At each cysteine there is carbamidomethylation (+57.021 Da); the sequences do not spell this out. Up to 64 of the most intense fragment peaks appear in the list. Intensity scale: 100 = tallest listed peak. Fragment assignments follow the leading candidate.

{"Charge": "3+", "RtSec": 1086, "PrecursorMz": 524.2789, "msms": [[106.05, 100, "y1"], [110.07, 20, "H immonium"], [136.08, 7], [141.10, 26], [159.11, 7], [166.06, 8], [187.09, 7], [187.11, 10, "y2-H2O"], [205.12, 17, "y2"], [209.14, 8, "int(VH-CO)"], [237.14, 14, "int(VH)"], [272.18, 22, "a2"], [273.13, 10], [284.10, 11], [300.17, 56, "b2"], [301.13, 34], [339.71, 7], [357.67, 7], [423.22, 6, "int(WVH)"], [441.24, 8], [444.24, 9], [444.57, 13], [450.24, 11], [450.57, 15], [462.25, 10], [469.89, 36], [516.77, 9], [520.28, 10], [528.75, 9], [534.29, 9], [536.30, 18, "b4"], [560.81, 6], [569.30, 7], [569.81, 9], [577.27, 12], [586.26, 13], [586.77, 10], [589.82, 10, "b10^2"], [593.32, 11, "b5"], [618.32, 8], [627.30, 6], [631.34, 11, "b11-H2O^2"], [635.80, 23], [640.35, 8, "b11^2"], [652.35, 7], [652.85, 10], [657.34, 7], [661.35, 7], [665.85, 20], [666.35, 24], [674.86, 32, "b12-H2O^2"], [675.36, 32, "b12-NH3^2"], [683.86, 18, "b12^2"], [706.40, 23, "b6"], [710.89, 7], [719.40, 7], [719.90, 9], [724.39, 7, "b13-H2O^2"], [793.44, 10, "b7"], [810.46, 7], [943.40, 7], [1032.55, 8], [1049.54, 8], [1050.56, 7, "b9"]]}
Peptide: LWVHGLSKEQTSVS
Estimated confidence: 99%
Lower-ranked matches: -
Formula: C70H111N19O22; Intensity explained: 48%; Bonds covered: 10 of 13; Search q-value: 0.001; Source protein: Semenogelin-1 (SEMG1, P04279); Organism: Homo sapiens; Specificity: one end was not made by the enzyme

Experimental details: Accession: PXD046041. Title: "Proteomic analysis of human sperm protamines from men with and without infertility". Origin (species): Homo sapiens. Sample conditions: material: sperm; extract: acid-extracted protamines, gel bands of protamine 1 and 2. Digest: trypsin. The mass spectrometer used for acquisition was Orbitrap Fusion Lumos.